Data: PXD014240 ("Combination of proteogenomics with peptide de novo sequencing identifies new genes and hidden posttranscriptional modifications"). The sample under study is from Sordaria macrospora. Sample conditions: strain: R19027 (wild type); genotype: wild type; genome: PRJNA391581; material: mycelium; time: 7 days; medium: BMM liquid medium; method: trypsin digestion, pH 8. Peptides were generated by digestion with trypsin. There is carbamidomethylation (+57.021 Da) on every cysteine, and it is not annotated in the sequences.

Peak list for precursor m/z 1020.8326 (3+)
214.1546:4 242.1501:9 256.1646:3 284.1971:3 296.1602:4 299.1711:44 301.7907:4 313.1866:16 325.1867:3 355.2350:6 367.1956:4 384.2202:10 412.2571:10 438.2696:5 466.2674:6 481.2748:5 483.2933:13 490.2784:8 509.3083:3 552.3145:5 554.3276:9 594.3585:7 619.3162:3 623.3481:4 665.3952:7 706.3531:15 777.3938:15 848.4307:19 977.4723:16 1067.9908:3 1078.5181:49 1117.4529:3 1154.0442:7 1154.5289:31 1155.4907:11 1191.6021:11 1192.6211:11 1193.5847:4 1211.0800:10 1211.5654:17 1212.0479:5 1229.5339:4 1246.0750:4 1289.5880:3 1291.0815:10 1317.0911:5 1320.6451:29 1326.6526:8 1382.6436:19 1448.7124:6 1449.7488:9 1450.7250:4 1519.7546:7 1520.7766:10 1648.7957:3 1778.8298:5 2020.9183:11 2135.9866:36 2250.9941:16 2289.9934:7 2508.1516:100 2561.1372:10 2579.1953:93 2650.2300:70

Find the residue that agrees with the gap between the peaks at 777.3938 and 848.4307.
The residue matching the gap of 71.0369 is alanine (A), residue mass 71.0371.

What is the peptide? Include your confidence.
VAQLAASLGDNGGEEEAKEITEAASEMALR [99%]

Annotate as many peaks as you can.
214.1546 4 n/a
242.1501 9 n/a
256.1646 3 internal LAA
284.1971 3 n/a
296.1602 4 n/a
299.1711 44 b(3)
301.7907 4 n/a
313.1866 16 internal AQL
325.1867 3 n/a
355.2350 6 n/a
367.1956 4 n/a
384.2202 10 internal AQLA
412.2571 10 b(4)
438.2696 5 n/a
466.2674 6 b(5)-NH3
481.2748 5 n/a
483.2933 13 b(5)
490.2784 8 y(4)
509.3083 3 n/a
552.3145 5 n/a
554.3276 9 b(6)
594.3585 7 n/a
619.3162 3 y(5)
623.3481 4 b(7)-H2O
665.3952 7 n/a
706.3531 15 y(6)
777.3938 15 y(7)
848.4307 19 y(8)
977.4723 16 y(9)
1067.9908 3 y(20)^2+
1078.5181 49 y(10)
1117.4529 3 n/a
1154.0442 7 y(22)^2+
1154.5289 31 n/a
1155.4907 11 n/a
1191.6021 11 y(11)
1192.6211 11 n/a
1193.5847 4 n/a
1211.0800 10 n/a
1211.5654 17 n/a
1212.0479 5 n/a
1229.5339 4 n/a
1246.0750 4 n/a
1289.5880 3 y(25)^2+
1291.0815 10 n/a
1317.0911 5 n/a
1320.6451 29 y(12)
1326.6526 8 n/a
1382.6436 19 n/a
1448.7124 6 y(13)
1449.7488 9 n/a
1450.7250 4 n/a
1519.7546 7 y(14)
1520.7766 10 n/a
1648.7957 3 y(15)
1778.8298 5 n/a
2020.9183 11 y(19)
2135.9866 36 n/a
2250.9941 16 n/a
2289.9934 7 y(22)-NH3
2508.1516 100 n/a
2561.1372 10 y(25)-NH3
2579.1953 93 n/a
2650.2300 70 n/a